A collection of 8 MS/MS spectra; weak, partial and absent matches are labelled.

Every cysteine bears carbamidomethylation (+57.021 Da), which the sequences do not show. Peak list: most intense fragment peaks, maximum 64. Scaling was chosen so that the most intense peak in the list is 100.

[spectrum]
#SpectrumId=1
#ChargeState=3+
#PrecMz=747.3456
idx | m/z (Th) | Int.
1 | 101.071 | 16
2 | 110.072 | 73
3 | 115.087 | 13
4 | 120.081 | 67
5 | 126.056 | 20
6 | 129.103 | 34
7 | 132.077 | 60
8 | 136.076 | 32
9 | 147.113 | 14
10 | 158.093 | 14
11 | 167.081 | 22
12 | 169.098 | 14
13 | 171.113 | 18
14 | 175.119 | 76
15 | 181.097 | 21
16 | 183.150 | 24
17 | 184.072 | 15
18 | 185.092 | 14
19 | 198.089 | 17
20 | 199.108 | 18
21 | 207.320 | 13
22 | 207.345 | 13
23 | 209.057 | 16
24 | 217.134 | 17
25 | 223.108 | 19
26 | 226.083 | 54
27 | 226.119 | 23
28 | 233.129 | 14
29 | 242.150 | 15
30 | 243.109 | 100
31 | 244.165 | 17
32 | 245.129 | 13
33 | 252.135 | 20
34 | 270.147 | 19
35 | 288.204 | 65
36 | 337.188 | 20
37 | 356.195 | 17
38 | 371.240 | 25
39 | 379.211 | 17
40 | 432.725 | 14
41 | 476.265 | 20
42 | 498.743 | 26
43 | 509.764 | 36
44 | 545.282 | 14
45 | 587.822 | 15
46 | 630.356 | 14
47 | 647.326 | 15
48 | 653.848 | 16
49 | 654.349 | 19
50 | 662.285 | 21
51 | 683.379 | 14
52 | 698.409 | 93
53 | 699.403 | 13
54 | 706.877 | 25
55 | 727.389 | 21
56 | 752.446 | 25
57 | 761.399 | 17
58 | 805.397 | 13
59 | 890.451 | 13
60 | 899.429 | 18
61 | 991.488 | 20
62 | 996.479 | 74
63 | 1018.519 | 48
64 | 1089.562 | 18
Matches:
1) LQHPSAASTS(ph)ALPSEEHELR, probability 0.35
2) LQHPS(ph)AASTSALPSEEHELR, probability 0.20
3) LQHPSAAS(ph)TSALPSEEHELR, probability 0.20
4) LQHPSAAST(ph)SALPSEEHELR, probability 0.10
These differ only in where the modification sits.
Source protein: Phospholipid-binding protein (NCU02026, Q1K923)
Ions assigned, taking the likeliest candidate: 175.119: y1 +R, 288.204: y2 +L, 899.429: y7, 996.479: y8 +P, 498.743: y8²⁺, 242.150: b2 +LQ, 379.211: b3 +H, 476.265: b4 +P, 158.093: y1-NH3, 545.282: b5-H2O, 101.071: Q immonium, 110.072: H immonium

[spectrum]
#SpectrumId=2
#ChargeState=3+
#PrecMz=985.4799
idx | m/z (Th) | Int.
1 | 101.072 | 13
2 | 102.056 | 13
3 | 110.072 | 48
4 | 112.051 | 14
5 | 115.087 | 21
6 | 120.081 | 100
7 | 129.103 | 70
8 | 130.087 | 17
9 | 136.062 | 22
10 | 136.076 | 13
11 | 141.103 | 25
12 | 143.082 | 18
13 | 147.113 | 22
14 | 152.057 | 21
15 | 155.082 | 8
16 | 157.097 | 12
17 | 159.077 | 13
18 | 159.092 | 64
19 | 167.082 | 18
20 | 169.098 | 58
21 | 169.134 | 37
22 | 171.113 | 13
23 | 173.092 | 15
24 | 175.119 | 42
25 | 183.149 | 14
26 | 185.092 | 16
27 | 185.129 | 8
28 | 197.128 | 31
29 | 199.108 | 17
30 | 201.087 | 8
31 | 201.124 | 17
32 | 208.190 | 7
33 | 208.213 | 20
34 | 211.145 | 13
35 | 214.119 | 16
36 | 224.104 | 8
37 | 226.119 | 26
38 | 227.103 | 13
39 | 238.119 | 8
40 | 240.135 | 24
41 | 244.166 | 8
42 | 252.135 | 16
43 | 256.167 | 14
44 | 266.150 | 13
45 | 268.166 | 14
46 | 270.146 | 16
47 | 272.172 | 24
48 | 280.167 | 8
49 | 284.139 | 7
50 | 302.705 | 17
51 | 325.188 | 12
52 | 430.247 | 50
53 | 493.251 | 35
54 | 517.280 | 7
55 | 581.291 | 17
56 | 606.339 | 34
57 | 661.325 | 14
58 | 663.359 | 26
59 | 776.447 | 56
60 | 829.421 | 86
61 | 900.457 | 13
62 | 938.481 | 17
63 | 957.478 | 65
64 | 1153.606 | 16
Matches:
1) AAAAAHIGLPATSTWGTGS(ph)PVGAPASGSPWK, probability 0.50
2) AAAAAHIGLPATS(ph)TWGTGSPVGAPASGSPWK, probability 0.10
3) AAAAAHIGLPAT(ph)STWGTGSPVGAPASGSPWK, probability 0.10
4) AAAAAHIGLPATST(ph)WGTGSPVGAPASGSPWK, probability 0.10
These differ only in where the modification sits.
Ions assigned, taking the likeliest candidate: 147.113: y1 +K, 430.247: y3 +PW, 517.280: y4 +S, 661.325: y6 +SG, 829.421: y8 +PA, 900.457: y9 +A, 957.478: y10 +G, 1153.606: y12 +PV, 143.082: b2 +AA, 214.119: b3 +A, 493.251: b6 +AAH, 606.339: b7 +I, 663.359: b8 +G, 776.447: b9 +L, 129.103: y1-H2O, 130.087: y1-NH3, 115.087: a2, 226.119: int(GAP), 240.135: int(APA), 252.135: int(PAT-H2O), 268.166: int(GLP), 270.146: int(PAT), 325.188: int(PVGA), 110.072: H immonium, 159.092: W immonium

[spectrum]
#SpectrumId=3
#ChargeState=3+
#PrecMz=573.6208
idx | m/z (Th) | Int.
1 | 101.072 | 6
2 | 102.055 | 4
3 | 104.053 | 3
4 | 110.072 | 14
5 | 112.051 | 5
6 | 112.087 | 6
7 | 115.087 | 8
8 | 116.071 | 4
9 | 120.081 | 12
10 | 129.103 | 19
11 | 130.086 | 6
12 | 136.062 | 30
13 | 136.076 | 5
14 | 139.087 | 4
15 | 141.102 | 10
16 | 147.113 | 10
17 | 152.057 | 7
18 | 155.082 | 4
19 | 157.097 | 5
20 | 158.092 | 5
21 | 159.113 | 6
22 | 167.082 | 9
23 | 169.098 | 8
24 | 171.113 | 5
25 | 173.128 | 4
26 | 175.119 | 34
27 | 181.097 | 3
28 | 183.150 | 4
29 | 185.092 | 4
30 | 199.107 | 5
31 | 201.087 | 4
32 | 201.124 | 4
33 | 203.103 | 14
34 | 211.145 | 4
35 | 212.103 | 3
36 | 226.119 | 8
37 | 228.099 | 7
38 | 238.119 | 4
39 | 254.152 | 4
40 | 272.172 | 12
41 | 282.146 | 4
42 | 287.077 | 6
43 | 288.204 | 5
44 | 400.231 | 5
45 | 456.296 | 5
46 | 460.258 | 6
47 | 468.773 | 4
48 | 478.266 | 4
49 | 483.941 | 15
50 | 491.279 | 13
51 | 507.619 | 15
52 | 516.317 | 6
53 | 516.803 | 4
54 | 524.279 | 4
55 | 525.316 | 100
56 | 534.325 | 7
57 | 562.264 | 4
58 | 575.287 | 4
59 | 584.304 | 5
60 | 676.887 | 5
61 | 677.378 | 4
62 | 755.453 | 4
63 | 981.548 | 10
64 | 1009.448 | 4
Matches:
1) (ac)-ASVS(ph)SALPEGNKPALR, probability 0.45
2) (ac)-ASVSS(ph)ALPEGNKPALR, probability 0.35
3) (ac)-AS(ph)VSSALPEGNKPALR, probability 0.10
These differ only in where the modification sits.
Source protein: Delta-12 fatty acid desaturase (ods, Q7S463)
Ions assigned, taking the likeliest candidate: 175.119: y1 +R, 288.204: y2 +L, 456.296: y4 +PA, 755.453: y7 +GNK, 981.548: y9 +PE, 491.279: y9²⁺, 201.087: b2 +(ac)-AS, 158.092: y1-NH3, 282.146: b3-H2O, 102.055: E immonium, 112.087: R-NH3 immonium

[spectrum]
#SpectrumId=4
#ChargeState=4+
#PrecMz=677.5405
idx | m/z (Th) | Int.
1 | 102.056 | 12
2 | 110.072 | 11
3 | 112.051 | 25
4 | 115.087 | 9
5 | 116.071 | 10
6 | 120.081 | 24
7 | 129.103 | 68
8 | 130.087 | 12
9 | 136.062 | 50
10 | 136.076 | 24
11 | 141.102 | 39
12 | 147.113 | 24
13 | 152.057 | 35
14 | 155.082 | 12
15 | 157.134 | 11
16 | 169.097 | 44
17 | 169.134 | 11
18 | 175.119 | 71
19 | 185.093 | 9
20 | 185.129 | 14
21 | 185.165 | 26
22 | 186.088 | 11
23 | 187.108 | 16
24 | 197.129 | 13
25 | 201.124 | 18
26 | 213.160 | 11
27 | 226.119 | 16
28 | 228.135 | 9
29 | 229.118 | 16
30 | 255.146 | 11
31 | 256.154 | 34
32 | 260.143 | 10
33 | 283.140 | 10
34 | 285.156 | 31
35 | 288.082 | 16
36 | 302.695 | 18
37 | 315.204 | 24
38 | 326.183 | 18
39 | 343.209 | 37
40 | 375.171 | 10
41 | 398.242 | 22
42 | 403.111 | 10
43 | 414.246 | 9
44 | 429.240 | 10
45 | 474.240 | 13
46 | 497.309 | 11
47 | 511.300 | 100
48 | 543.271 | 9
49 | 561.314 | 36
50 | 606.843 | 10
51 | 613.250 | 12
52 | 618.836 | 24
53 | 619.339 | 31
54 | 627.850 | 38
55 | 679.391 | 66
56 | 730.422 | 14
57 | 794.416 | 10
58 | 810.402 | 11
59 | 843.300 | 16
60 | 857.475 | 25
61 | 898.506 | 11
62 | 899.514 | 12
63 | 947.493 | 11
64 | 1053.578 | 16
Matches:
1) LAS(ph)DDEDDLDGDDVVMKDPAPAPAR, probability 0.90
Mods: phosphorylation on S3; Formula: C108H172N29O48PS; Theoretical neutral mass: 2706.1368 Da; Source protein: DNA topoisomerase 2 (NCU06338, V5IMJ3)
Ions assigned: 175.119: y1 +R, 343.209: y3 +PA, 414.246: y4 +A, 511.300: y5 +P, 256.154: y5²⁺, 679.391: y7 +PA, 794.416: y8 +D, 185.129: b2 +LA, 326.183: y3-NH3, 613.250: b6-H3PO4, 843.300: b8-H3PO4, 157.134: a2, 288.082: int(DGD), 375.171: int(MKD), 403.111: int(DGDD), 474.240: int(VMKD), 102.056: E immonium

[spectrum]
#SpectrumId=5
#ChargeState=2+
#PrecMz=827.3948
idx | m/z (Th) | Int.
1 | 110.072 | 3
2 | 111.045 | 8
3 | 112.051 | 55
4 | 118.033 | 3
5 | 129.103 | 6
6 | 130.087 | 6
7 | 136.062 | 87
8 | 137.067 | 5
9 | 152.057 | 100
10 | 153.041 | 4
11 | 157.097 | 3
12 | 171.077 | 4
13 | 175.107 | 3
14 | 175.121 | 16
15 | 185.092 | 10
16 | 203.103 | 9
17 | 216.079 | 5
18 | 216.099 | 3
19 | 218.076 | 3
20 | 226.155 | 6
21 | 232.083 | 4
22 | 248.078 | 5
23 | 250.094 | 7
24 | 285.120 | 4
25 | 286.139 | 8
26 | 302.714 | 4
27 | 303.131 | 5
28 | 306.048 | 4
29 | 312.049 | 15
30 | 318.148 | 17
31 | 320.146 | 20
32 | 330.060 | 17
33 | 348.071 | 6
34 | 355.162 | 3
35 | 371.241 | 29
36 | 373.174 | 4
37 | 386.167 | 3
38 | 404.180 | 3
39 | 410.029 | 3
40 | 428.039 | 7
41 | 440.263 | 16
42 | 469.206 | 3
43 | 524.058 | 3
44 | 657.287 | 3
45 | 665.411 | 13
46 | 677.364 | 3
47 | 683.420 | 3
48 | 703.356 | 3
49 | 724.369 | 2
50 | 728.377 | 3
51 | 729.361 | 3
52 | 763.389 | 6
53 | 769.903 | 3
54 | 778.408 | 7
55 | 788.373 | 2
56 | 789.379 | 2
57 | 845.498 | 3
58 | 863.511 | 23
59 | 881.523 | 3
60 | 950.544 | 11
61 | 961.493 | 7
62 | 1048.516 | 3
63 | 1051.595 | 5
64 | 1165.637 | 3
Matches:
1) TTTSNTSPTPKS(ph)PVR, probability 0.99
Mods: phosphorylation on S12; Formula: C65H113N20O28P; Theoretical neutral mass: 1652.7771 Da; Source protein: Uncharacterized protein (NCU04590, Q1K651)
Ions assigned: 175.121: y1 +R, 371.241: y3 +PV, 763.389: y6 +PKS(ph), 961.493: y8 +PT, 1048.516: y9 +S, 203.103: b2 +TT, 440.263: y4-H3PO4, 665.411: y6-H3PO4, 863.511: y8-H3PO4, 950.544: y9-H3PO4, 1051.595: y10-H3PO4, 1165.637: y11-H3PO4, 677.364: y13-H3PO4²⁺, 185.092: b2-H2O, 286.139: b3-H2O, 373.174: b4-H2O, 175.107: a2, 778.408: precursor-H3PO4²⁺, 285.120: int(TSN-H2O), 303.131: int(TSN), 404.180: int(TTSN)

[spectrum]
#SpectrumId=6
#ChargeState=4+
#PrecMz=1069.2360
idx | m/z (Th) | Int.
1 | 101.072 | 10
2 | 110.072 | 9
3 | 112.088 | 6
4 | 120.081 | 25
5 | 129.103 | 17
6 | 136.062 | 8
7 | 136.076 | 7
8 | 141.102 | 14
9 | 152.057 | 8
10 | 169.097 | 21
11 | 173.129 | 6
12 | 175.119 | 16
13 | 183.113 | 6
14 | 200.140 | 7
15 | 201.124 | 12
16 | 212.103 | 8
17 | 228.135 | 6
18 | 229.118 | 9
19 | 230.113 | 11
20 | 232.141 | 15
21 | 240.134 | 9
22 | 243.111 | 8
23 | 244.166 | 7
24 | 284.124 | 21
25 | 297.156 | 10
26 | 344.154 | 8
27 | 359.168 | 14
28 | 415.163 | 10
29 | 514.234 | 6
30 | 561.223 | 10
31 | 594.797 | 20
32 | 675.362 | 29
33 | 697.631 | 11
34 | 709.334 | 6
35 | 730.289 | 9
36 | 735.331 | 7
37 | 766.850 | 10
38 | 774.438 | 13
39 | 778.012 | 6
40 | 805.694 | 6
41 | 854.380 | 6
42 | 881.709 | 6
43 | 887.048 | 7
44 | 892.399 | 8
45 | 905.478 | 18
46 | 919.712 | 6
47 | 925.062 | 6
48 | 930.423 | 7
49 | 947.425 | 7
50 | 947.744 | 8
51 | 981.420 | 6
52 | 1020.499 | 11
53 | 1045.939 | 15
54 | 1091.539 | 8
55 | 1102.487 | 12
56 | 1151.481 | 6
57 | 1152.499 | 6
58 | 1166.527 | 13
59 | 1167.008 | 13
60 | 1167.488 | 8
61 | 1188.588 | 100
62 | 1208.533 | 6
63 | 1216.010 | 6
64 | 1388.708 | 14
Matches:
1) RSDSDAAS(ph)RGPPTHDENGEEIQTQNISIPADMVGCIIGR, probability 0.60
2) RSDSDAASRGPPT(ph)HDENGEEIQTQNISIPADMVGCIIGR, probability 0.25
3) RSDS(ph)DAASRGPPTHDENGEEIQTQNISIPADMVGCIIGR, probability 0.15
These differ only in where the modification sits.
Source protein: KH domain RNA-binding protein (NCU06251, U9W326)
Ions assigned, taking the likeliest candidate: 175.119: y1 +R, 232.141: y2 +G, 675.362: y6, 774.438: y7 +V, 905.478: y8 +M, 1020.499: y9 +D, 1091.539: y10 +A, 1188.588: y11 +P, 594.797: y11²⁺, 1388.708: y13 +SI, 359.168: b3 +RSD, 561.223: b5 +SD, 730.289: b20³⁺, 1151.481: b21²⁺ +I, 887.048: b24³⁺ +QTQ, 925.062: b25³⁺ +N, 709.334: b14-H3PO4²⁺, 766.850: b15-H3PO4²⁺, 981.420: b19-H3PO4²⁺, 1045.939: b20-H3PO4²⁺, 1102.487: b21-H3PO4²⁺, 1166.527: b22-H3PO4²⁺, 141.102: int(PA-CO), 169.097: int(PA), 173.129: int(IS-CO), 183.113: int(IS-H2O), 200.140: int(NI-CO), 201.124: int(IS), 212.103: int(QT-H2O), 228.135: int(NI), 230.113: int(QT), 243.111: int(QN), 284.124: int(PAD), 415.163: int(PADM), 514.234: int(PADMV), 101.072: Q immonium, 110.072: H immonium, 112.088: R-NH3 immonium

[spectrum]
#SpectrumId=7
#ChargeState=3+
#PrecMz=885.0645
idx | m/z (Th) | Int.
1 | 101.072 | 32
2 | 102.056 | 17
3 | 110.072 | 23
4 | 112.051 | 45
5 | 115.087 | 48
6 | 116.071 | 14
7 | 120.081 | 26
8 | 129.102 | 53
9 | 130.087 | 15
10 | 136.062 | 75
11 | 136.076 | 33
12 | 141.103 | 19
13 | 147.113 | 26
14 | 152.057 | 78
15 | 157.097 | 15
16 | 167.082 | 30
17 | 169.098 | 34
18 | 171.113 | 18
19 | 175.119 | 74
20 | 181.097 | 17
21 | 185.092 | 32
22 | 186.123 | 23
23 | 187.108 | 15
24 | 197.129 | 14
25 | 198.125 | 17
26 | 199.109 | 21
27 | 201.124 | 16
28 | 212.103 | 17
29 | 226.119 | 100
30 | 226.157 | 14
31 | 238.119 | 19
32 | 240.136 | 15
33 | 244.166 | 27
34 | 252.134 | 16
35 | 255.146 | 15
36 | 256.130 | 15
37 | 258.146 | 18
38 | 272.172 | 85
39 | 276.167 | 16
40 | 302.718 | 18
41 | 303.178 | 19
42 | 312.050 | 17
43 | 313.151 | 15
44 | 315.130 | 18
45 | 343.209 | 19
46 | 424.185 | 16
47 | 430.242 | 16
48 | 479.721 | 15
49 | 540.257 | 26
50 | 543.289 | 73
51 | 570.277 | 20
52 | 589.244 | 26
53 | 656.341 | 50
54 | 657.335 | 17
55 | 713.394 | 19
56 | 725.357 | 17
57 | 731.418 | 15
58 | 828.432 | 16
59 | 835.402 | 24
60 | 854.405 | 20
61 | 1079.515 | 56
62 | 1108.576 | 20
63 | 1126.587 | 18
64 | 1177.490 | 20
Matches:
1) APTITIDTTAVS(ph)PQPQES(ph)PESAPR, probability 0.50
2) APT(ph)ITIDTTAVSPQPQES(ph)PESAPR, probability 0.20
3) APTIT(ph)IDTTAVSPQPQES(ph)PESAPR, probability 0.15
These differ only in where the modification sits.
Source protein: Calcium-transporting ATPase (nca-2, Q1K6I5)
Ions assigned, taking the likeliest candidate: 175.119: y1 +R, 272.172: y2 +P, 343.209: y3 +A, 430.242: y4 +S, 656.341: y6 +PE, 1177.490: y10, 589.244: y10²⁺, 169.098: b2 +AP, 255.146: y2-NH3, 725.357: y7-H3PO4, 854.405: y8-H3PO4, 1079.515: y10-H3PO4, 540.257: y10-H3PO4²⁺, 252.134: b3-H2O, 141.103: a2, 238.119: int(SAP-H2O), 256.130: int(SAP), 101.072: Q immonium, 102.056: E immonium

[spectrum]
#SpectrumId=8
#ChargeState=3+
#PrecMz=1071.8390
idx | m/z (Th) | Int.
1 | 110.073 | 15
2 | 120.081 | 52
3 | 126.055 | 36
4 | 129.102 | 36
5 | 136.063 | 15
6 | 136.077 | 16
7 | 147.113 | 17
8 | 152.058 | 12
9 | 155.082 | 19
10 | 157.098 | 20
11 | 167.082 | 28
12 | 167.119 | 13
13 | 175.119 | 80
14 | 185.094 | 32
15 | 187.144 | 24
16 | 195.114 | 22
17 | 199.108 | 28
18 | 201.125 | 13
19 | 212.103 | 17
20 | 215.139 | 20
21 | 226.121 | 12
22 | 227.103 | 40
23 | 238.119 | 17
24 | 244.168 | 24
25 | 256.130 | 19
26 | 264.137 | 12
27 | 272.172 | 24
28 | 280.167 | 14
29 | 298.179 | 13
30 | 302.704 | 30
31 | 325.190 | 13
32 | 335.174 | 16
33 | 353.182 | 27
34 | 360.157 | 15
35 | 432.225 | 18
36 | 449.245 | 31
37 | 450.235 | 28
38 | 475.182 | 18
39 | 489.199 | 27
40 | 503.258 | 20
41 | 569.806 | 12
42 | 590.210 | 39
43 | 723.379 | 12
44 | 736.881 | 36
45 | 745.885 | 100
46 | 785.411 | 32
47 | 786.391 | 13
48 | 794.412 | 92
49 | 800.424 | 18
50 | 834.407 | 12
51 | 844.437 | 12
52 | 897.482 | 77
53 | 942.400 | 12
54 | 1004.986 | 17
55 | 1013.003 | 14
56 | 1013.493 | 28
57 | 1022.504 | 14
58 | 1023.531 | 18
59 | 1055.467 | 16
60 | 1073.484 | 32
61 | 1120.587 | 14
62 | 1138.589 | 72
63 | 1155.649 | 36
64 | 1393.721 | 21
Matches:
1) TLSS(ph)PFDDDIPSIASPPPGTPGSPPTVNVDR, probability 0.60
2) TLS(ph)SPFDDDIPSIASPPPGTPGSPPTVNVDR, probability 0.15
3) TLSSPFDDDIPSIAS(ph)PPPGTPGSPPTVNVDR, probability 0.10
These differ only in where the modification sits.
Source protein: alpha-1,3-glucan synthase (NCU02478, Q7SG86)
Ions assigned, taking the likeliest candidate: 175.119: y1 +R, 195.114: y3²⁺ +VD, 503.258: y4 +N, 800.424: y7 +PTV, 897.482: y8 +P, 449.245: y8²⁺, 1138.589: y11 +PGS, 569.806: y11²⁺, 1393.721: y14 +PGT, 745.885: y15²⁺ +P, 794.412: y16²⁺ +P, 215.139: b2 +TL, 1023.531: y10-H2O, 1120.587: y11-H2O, 736.881: y15-H2O²⁺, 785.411: y16-H2O²⁺, 1073.484: b10-H3PO4, 187.144: a2, 155.082: int(PG), 157.098: int(PS-CO), 167.082: int(PS-H2O), 185.094: int(PS), 199.108: int(TP), 201.125: int(LS), 238.119: int(ASP-H2O), 256.130: int(ASP), 280.167: int(IPS-H2O), 298.179: int(IPS), 353.182: int(ASPP), 360.157: int(PFD), 450.235: int(PPPGT), 475.182: int(PFDD), 590.210: int(PFDDD), 120.081: F immonium

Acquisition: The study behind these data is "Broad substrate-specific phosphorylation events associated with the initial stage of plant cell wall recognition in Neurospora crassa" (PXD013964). The origin of the sample is Neurospora crassa. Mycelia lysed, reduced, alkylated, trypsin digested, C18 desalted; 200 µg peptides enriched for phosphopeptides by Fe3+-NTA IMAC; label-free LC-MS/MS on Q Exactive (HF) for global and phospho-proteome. The enzyme used for digestion was trypsin.